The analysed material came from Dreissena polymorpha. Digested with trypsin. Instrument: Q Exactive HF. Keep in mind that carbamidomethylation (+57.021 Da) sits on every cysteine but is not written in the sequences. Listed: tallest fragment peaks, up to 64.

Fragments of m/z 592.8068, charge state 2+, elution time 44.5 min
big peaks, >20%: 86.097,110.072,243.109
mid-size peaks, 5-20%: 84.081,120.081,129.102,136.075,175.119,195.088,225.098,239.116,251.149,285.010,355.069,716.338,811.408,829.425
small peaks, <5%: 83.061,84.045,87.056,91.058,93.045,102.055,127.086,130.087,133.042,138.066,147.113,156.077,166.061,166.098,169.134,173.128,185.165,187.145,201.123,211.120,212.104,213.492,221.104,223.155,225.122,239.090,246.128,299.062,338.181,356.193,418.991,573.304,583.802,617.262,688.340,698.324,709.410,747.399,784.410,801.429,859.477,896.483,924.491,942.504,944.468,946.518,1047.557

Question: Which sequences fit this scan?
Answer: HTSFSGVLIHS
Probability: 99%

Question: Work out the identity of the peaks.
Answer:
86.097 → Imm-L/I
110.072 → Imm-H
120.081 → Imm-F
211.120 → a2
221.104 → b2-H2O
223.155 → internal IH-CO
225.098 → y2-H2O
239.116 → b2
243.109 → y2
251.149 → internal IH
338.181 → y3-H2O
356.193 → y3
583.802 → parent-H2O++
617.262 → b6
688.340 → a7
698.324 → b7-H2O
716.338 → b7
801.429 → a8
811.408 → b8-H2O
829.425 → b8
859.477 → y8
924.491 → b9-H2O
942.504 → b9
1047.557 → y10

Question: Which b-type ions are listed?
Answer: b2, b6, b7, b8 and b9.

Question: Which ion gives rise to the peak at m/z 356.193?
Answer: The peak at m/z 356.193 is y3: the last 3 residues (IHS), charge 1+.

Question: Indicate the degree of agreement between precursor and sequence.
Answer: The theoretical value, m/z 592.8066, yields a relative error of +0.4 ppm.